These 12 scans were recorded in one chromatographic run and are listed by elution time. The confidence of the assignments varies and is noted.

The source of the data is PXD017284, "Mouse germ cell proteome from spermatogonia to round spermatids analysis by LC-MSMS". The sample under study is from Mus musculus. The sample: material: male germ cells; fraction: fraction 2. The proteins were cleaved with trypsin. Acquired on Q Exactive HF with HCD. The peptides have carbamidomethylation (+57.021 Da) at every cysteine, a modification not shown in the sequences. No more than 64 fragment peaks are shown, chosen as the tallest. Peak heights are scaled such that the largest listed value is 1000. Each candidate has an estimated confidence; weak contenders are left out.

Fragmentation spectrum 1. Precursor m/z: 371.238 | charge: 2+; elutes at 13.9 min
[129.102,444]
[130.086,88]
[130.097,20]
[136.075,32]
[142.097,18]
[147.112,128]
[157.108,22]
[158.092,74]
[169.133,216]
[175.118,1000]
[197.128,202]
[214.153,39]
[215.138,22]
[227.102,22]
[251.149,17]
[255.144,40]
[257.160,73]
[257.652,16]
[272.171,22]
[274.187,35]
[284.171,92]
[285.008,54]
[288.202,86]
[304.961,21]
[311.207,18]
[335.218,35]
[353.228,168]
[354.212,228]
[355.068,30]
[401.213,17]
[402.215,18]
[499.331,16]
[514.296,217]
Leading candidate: none found

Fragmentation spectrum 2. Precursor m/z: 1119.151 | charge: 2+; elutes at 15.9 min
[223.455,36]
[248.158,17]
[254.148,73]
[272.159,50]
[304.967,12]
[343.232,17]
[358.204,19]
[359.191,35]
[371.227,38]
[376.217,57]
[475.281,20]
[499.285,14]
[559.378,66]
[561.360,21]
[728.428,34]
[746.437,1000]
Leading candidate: unidentified

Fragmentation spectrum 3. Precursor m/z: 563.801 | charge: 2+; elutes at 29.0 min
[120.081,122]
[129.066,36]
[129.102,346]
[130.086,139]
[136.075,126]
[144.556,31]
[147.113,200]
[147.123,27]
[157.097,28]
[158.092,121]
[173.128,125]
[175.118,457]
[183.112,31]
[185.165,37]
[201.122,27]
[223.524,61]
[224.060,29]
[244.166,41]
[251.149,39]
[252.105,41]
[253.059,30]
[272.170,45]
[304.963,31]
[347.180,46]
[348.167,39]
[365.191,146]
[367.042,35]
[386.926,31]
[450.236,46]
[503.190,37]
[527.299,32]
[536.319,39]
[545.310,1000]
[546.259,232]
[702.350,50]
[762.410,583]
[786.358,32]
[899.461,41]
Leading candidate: LNHPEVYVR 75%
Interpreted peaks: 136.075 (imm Y); 158.092 (y1-NH3); 175.118 (y1); 347.180 (b3-H2O); 348.167 (b3-NH3); 365.191 (b3); 450.236 (y7²⁺); 536.319 (y4); 762.410 (y6); 899.461 (y7)

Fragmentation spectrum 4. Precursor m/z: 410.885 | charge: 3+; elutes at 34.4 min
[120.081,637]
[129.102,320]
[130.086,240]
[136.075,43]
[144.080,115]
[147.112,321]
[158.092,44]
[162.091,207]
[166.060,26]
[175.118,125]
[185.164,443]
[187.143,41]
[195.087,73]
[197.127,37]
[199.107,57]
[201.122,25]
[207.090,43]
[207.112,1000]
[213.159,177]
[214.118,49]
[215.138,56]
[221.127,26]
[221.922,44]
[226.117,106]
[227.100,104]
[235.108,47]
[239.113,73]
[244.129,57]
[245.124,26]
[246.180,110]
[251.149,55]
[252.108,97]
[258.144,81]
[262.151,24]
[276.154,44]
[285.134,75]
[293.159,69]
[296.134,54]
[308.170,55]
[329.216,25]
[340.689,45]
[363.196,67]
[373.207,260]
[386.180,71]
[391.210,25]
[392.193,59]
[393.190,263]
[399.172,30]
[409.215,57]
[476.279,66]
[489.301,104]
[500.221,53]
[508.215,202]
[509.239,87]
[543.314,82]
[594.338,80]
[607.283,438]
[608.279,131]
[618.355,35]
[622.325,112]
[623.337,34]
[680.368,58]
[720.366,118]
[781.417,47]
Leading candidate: TFHNLEGSVVK 75%
Interpreted peaks: 120.081 (imm F); 129.102 (y1-H2O); 130.086 (y1-NH3); 147.112 (y1); 221.127 (a2); 226.117 (GSV-H2O internal); 244.129 (GSV internal); 246.180 (y2); 386.180 (b3); 489.301 (y5); 500.221 (b4)

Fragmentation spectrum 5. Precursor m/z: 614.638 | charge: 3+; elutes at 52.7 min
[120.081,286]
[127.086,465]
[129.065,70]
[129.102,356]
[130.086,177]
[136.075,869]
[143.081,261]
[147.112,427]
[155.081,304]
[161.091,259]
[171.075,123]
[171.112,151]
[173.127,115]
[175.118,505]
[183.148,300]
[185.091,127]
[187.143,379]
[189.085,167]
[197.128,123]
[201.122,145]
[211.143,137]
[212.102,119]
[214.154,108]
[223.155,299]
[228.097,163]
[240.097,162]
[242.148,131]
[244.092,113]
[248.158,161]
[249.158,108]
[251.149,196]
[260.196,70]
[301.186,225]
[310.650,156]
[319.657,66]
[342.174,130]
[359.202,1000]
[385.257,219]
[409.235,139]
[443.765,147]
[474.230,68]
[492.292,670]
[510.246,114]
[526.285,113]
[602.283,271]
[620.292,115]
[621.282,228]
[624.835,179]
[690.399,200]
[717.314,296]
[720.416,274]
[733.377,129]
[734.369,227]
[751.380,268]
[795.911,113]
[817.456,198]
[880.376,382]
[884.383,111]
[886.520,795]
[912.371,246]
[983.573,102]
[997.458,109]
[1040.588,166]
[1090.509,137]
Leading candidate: not identified

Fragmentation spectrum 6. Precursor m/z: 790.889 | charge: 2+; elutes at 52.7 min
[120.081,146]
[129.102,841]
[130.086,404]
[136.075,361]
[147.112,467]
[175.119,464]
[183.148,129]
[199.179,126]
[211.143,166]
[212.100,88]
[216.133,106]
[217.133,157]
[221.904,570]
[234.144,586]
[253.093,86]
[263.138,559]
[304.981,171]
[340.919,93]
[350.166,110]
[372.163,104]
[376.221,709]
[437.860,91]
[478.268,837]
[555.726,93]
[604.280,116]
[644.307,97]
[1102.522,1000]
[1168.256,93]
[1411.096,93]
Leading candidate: unassigned

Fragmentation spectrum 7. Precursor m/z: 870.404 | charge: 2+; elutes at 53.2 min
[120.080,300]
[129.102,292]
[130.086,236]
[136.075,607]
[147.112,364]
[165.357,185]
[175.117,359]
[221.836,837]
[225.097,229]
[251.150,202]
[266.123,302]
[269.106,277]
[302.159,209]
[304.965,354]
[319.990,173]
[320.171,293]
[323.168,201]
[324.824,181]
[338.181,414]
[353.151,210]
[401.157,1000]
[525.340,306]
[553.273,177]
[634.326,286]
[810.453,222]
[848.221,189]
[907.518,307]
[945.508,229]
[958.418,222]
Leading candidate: not identified

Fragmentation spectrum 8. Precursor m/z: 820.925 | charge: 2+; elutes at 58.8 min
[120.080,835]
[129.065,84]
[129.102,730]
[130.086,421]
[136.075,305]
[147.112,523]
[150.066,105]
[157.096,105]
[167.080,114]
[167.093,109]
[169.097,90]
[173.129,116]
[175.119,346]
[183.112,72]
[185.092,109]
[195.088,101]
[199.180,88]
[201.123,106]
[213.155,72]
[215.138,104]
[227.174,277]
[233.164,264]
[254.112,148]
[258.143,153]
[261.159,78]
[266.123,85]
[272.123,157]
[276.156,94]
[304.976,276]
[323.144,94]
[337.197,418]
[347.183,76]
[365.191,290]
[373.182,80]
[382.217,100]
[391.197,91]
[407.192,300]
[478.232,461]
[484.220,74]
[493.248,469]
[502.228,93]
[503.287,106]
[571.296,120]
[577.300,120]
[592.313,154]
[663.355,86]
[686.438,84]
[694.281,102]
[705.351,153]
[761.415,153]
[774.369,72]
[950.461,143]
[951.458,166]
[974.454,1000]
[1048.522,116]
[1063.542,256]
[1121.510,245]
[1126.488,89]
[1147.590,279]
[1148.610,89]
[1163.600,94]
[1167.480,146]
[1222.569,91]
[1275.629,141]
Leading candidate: unidentified

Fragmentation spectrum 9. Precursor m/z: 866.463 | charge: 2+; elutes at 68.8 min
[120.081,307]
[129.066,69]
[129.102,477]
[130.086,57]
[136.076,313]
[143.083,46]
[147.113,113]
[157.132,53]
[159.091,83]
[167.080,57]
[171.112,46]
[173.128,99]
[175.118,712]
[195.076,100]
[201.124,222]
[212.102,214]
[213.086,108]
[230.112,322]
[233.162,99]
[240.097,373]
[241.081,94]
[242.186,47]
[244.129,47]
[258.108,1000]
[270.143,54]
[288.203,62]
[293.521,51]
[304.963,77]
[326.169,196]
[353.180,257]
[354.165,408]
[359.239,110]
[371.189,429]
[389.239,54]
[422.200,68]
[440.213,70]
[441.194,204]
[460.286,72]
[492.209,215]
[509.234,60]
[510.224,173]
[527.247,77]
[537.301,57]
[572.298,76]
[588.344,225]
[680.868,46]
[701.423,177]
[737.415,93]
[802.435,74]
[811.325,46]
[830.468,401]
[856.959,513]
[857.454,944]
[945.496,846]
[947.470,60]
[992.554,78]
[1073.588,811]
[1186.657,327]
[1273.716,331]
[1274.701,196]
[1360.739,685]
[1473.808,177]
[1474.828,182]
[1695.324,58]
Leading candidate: not identified

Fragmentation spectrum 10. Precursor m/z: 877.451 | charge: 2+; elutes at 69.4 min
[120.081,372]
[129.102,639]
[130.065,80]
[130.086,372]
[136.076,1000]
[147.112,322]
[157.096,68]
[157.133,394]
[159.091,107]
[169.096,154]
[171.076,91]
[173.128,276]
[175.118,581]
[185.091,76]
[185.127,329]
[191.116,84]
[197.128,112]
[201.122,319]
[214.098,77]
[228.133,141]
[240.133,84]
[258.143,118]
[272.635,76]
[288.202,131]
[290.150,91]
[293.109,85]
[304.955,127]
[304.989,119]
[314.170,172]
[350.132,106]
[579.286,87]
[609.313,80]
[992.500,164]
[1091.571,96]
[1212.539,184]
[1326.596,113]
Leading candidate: unassigned

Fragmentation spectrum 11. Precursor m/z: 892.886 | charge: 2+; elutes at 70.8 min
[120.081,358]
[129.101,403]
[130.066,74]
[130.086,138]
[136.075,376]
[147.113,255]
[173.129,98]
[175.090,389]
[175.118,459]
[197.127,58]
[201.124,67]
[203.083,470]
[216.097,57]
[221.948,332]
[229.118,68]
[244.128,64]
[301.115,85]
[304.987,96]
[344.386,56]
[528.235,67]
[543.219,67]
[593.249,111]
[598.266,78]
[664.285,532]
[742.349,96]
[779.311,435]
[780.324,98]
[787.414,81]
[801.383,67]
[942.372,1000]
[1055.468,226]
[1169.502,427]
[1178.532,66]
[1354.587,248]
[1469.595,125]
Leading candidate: unassigned

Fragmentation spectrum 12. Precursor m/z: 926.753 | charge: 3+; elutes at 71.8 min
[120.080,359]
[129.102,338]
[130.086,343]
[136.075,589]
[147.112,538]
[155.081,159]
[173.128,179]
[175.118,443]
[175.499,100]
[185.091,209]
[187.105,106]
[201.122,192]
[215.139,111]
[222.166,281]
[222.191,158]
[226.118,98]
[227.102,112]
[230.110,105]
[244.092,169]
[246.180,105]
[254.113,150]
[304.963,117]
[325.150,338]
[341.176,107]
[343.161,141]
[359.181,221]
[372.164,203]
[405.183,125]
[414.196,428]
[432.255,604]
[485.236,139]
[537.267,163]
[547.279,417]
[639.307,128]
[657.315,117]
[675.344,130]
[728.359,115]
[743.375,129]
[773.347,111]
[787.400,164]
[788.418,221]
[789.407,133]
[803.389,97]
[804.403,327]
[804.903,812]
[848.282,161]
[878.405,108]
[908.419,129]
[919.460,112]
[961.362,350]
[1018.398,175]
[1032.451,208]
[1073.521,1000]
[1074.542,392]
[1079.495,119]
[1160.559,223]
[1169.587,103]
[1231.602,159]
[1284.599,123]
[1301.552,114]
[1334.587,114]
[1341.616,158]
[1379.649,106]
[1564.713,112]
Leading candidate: unassigned